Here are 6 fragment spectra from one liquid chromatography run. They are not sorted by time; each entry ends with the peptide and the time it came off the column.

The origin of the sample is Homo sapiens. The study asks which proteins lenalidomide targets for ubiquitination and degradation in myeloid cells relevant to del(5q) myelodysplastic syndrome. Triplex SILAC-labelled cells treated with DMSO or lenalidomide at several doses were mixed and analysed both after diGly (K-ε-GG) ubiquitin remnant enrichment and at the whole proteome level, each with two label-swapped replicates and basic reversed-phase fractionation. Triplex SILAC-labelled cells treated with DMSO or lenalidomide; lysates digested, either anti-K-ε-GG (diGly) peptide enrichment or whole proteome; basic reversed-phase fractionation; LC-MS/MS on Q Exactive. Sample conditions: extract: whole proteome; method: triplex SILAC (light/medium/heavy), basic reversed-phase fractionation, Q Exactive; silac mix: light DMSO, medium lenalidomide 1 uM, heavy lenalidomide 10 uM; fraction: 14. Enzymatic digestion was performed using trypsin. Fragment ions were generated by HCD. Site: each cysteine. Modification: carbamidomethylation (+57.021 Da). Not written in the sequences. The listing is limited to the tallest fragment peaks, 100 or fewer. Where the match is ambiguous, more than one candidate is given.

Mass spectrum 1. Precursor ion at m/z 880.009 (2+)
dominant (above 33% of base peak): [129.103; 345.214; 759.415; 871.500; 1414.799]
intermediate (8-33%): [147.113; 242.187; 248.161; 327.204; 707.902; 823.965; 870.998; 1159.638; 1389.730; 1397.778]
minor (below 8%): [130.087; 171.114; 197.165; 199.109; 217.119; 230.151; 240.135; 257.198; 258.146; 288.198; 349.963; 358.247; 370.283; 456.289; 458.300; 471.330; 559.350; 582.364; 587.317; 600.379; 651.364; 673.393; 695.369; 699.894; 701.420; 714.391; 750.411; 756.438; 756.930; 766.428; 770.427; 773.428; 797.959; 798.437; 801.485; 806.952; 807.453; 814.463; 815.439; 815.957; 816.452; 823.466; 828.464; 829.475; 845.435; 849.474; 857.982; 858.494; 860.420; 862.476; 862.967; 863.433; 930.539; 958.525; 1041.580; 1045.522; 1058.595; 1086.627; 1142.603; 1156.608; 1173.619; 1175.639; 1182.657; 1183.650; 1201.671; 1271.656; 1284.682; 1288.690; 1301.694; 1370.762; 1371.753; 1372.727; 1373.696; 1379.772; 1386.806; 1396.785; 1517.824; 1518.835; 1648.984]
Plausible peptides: {"LKKTETQEKNTLPTK": "confident, 99%"}
Peak identities:
ion	m/z
y1-H2O	129.103
y1-NH3	130.087
y1	147.113
int. PT-CO	171.114
int. PT	199.109
y2-H2O	230.151
int. EK-H2O	240.135
b2	242.187
y2	248.161
int. KK	257.198
int. EK	258.146
y3-H2O	327.204
y3	345.214
int. KKT	358.247
b3	370.283
y4	458.300
b4	471.330
y5	559.350
b5-H2O	582.364
b5	600.379
b11++	651.364
y6	673.393
y12++	695.369
b6	701.420
b12++	707.902
y13-H2O++	750.411
b13++	756.438
y13++	759.415
b14-H2O++	797.959
b14-NH3++	798.437
y7	801.485
b14++	806.952
b14++ 13C	807.453
y14-H2O++	814.463
y14++	823.466
y14++ 13C	823.965
b7	829.475
prec-H2O++	870.998
prec-NH3++	871.500
y8	930.539
b8	958.525
y9	1058.595
b9	1086.627
y10-NH3	1142.603
y10	1159.638
b10-H2O	1182.657
b10-NH3	1183.650
y11-NH3	1271.656
b11-NH3	1284.682
y11	1288.690
b11	1301.694
a12	1386.806
y12	1389.730
b12-H2O	1396.785
b12-NH3	1397.778
b12	1414.799
y13	1517.824
y13 13C	1518.835
tR = 14.2 min

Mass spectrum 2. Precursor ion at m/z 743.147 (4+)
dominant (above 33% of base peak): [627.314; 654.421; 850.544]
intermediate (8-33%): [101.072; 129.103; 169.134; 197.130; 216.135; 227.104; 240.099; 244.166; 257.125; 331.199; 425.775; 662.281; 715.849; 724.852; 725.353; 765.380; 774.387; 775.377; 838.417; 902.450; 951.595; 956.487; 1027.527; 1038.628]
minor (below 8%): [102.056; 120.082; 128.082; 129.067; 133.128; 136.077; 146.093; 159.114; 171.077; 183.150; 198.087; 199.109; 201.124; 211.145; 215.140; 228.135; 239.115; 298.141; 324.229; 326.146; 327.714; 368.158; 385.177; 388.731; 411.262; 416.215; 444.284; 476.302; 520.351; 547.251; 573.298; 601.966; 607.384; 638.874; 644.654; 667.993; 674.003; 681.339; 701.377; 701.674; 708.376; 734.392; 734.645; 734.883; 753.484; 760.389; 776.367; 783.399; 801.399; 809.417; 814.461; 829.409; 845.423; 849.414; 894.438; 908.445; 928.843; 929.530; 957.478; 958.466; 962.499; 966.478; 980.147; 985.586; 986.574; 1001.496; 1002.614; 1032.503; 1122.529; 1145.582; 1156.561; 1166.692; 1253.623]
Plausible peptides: {"SKAEMDLKELSESVQQQSTPVPLISPK": "confident, 99%"}
Peak identities:
ion	m/z
immonium Q	101.072
immonium E	102.056
y1-H2O	129.103
int. PV-CO	169.134
int. PL-CO	183.150
int. PV	197.130
b2-NH3	199.109
int. LS	201.124
int. PL	211.145
b2	216.135
int. VQ	228.135
y2	244.166
int. QQ	257.125
int. PLI	324.229
y6++	327.714
y3	331.199
int. PLIS	411.262
b4	416.215
y8++	425.775
y4	444.284
y9++	476.302
int. PVPLI	520.351
b5	547.251
b10++	573.298
b16+++	601.966
int. PVPLIS	607.384
y12-H2O++	638.874
b17+++	644.654
y6	654.421
b6	662.281
b12++	681.339
b13-H2O++	715.849
b13++	724.852
b13++ 13C	725.353
y7	753.484
b14-H2O++	765.380
b14++	774.387
b7	775.377
b15-H2O++	829.409
b15++	838.417
y8	850.544
b16++	902.450
y9	951.595
b17-H2O++	957.478
b17++	966.478
b9	1032.503
y10	1038.628
b10	1145.582
y11	1166.692
tR = 72.4 min

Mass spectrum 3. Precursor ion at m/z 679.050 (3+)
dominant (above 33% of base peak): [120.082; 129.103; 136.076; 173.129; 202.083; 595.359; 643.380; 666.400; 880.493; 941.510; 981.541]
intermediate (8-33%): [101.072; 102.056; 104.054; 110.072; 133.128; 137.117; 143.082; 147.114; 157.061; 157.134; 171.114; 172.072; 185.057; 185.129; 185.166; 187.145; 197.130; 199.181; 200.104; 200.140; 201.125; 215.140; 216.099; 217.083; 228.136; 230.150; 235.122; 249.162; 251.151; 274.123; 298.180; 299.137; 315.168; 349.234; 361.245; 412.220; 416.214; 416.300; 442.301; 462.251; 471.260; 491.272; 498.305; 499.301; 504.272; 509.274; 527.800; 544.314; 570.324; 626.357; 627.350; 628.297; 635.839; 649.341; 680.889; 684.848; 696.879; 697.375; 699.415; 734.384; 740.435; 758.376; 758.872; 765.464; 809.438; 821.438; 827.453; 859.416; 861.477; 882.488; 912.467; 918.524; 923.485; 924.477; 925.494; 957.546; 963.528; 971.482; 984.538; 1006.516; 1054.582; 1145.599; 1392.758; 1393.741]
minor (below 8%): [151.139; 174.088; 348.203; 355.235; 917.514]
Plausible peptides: {"SNLTKVPSNITDVAPHLTK": "confident, 99%"}
Peak identities:
ion	m/z
immonium H	110.072
y1-H2O	129.103
y1	147.114
int. VA	171.114
a2	174.088
b2-NH3	185.057
int. LT-CO	187.145
int. VP	197.130
int. NL-CO	200.140
b2	202.083
int. LT	215.140
int. TD	217.083
int. NL	228.136
y2-H2O	230.150
int. PH	235.122
int. HL	251.151
y5++	298.180
int. PSN	299.137
b3	315.168
int. PHL	348.203
y3	361.245
int. PSNI	412.220
b4	416.214
int. LTKV	442.301
b9-H2O++	462.251
b9++	471.260
y9++	491.272
y4	498.305
b10++	527.800
b5	544.314
y5	595.359
b6-NH3	626.357
int. PSNITD	628.297
b12++	635.839
b6	643.380
y6	666.400
y13++	696.879
y13++ 13C	697.375
b7	740.435
y7	765.464
y8	880.493
b9-NH3	924.477
b9	941.510
y9-H2O	963.528
y9	981.541
b10	1054.582
y13	1392.758
tR = 54.0 min

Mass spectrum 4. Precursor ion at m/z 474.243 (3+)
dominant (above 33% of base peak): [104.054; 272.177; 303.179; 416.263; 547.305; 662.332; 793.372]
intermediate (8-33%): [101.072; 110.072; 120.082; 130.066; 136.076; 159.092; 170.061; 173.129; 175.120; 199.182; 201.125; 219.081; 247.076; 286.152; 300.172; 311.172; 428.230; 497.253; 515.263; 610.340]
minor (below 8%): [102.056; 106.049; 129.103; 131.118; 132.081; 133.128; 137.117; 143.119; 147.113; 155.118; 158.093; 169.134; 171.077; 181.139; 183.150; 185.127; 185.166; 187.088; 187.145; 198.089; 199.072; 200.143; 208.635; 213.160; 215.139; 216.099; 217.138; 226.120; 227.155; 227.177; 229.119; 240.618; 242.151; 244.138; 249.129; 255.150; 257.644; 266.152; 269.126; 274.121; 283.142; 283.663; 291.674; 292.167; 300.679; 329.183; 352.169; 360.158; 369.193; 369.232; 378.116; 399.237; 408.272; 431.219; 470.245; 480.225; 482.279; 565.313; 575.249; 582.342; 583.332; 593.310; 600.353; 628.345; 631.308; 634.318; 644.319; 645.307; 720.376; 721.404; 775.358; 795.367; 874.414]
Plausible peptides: {"WIQSIMDMLQR": "confident, 99%"}
Peak identities:
ion	m/z
immonium Q	101.072
immonium M	104.054
y1-NH3	158.093
immonium W	159.092
int. SI-CO	173.129
y1	175.120
int. QS-H2O	198.089
int. SI	201.125
y3++	208.635
int. QS	216.099
int. MD-CO	219.081
int. IQ	242.151
int. MD	247.076
a2	272.177
y2-NH3	286.152
b2	300.172
y2	303.179
int. IQS-H2O	311.172
int. IQS	329.183
int. IMD	360.158
int. MDM	378.116
y3-NH3	399.237
y3	416.263
b3	428.230
y8++	497.253
b4	515.263
y4	547.305
a5	600.353
b5-H2O	610.340
b5	628.345
y5-H2O	644.319
y5-NH3	645.307
y5	662.332
y6-H2O	775.358
y6	793.372
b7	874.414
tR = 90.4 min

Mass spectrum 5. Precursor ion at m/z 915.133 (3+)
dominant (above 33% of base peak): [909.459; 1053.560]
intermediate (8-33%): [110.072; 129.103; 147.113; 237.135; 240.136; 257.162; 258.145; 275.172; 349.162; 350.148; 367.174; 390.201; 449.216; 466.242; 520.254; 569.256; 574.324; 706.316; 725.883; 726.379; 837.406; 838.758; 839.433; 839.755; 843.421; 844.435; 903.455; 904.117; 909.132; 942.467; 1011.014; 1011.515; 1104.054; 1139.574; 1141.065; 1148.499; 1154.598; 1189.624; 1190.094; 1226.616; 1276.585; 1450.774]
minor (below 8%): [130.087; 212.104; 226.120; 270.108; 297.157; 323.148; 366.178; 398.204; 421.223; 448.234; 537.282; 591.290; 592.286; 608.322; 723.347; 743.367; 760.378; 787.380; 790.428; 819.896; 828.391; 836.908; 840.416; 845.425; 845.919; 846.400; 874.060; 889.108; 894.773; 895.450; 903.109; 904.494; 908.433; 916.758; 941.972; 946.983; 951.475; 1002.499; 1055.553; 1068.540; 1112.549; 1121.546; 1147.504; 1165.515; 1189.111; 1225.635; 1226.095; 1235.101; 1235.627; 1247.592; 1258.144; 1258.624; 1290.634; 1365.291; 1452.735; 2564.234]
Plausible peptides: {"QTHVAADQGQEKPQATPLPGDALDQK": "confident, 99%"}
Peak identities:
ion	m/z
immonium H	110.072
y1-H2O	129.103
y1-NH3	130.087
y1	147.113
b2-H2O	212.104
int. PQ	226.120
int. HV	237.135
y2-H2O	257.162
y2-NH3	258.145
int. PGD	270.108
y2	275.172
int. PQA	297.157
b3-H2O	349.162
b3-NH3	350.148
b3	367.174
y3	390.201
int. PQAT	398.204
b4-H2O	448.234
b4-NH3	449.216
b4	466.242
b5-NH3	520.254
b5	537.282
int. PGDALD	569.256
y5	574.324
b6-NH3	591.290
b6	608.322
b7-NH3	706.316
b7	723.347
y14++	725.883
y14++ 13C	726.379
b16-H2O++	836.908
b16-NH3++	837.406
y24+++	838.758
y8	843.421
b16++	845.919
b9	908.433
prec-H2O+++	909.132
prec-NH3+++	909.459
b18-H2O++	941.972
b18-NH3++	942.467
y18++	946.983
y19-NH3++	1002.499
y19++	1011.014
y19++ 13C	1011.515
y10	1053.560
y20++	1068.540
y21++	1104.054
b22-NH3++	1112.549
y22++	1139.574
b11-H2O	1147.504
b11-NH3	1148.499
y11	1154.598
b11	1165.515
y23++	1189.111
y12	1225.635
b24-H2O++	1226.095
b24++	1235.101
b12-NH3	1276.585
b25-NH3++	1290.634
y14	1450.774
tR = 38.0 min

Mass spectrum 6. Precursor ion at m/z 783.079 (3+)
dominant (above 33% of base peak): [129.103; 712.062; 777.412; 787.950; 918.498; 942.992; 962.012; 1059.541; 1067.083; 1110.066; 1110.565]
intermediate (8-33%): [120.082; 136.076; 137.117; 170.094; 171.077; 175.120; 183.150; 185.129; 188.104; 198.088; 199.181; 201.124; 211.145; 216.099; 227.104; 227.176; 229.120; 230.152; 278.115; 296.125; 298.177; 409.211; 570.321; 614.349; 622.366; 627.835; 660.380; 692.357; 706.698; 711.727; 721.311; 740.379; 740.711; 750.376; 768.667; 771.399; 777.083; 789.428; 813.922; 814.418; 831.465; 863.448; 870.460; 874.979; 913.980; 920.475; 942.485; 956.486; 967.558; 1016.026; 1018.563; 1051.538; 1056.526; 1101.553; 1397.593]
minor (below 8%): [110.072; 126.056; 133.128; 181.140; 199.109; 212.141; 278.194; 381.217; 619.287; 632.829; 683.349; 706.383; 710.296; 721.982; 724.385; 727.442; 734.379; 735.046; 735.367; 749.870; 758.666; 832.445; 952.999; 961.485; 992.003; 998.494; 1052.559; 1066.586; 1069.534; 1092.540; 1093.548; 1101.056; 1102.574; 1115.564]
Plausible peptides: {"KTSFGSLKDEDRIFTNLYGR": "confident, 99%"}
Peak identities:
ion	m/z
immonium F	120.082
immonium Y	136.076
y1	175.120
b2-H2O	212.141
b2	230.152
y9++	570.321
y10++	627.835
y11-H2O++	683.349
y11++	692.357
y18+++	706.698
y19+++	740.379
y19+++ 13C	740.711
y12++	749.870
y12++ 13C	750.376
prec-H2O+++	777.083
prec-NH3+++	777.412
y13++	813.922
y13++ 13C	814.418
b8-H2O	831.465
b15++	863.448
y7	870.460
y15++	913.980
b16++	920.475
y16++	942.485
y16++ 13C	942.992
y17++	1016.026
y18++	1059.541
b10	1093.548
y19-H2O++	1101.056
y19-NH3++	1101.553
y19++	1110.066
y19++ 13C	1110.565
tR = 58.7 min